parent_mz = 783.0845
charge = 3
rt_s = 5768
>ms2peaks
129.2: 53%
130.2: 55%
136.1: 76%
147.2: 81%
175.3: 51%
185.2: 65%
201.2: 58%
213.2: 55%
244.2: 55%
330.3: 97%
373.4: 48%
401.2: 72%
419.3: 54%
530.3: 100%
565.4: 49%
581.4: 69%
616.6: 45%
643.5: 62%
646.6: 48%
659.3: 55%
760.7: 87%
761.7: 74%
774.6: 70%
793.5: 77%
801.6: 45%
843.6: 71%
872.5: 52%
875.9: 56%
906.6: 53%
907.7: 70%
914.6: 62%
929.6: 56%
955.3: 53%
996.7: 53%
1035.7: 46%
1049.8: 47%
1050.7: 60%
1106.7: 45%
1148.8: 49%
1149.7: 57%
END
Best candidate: SPISTIC(cam)LGQAASM(ox)ASLLLAAGAK 0.90
Mods: carbamidomethylation on C7 and oxidation on M14; Theoretical neutral mass: 2346.2287 Da; Precursor mass error: +1.3 ppm; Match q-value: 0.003; Measured neutral mass: 2346.232 Da; Order not shown by the fragments: S1-P2, I3-L8, Q10-A12, S13-M14, S16-L17, L19-A23
Peak annotations: {"129.2": "y1-H2O", "147.2": "y1", "185.2": "b2", "530.3": "y6", "581.4": "b6-H2O", "643.5": "y7", "843.6": "y9", "872.5": "b8", "914.6": "y10", "929.6": "b9", "1148.8": "y12"}

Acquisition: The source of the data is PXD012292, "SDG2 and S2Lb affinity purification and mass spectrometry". This one is from Arabidopsis thaliana. Experimental condition: material: seedlings; time: 10 days old. The peptides come from proteins digested with trypsin. For these measurements the instrument was Orbitrap Fusion. Fragment m/z values are accurate only to about 0.5.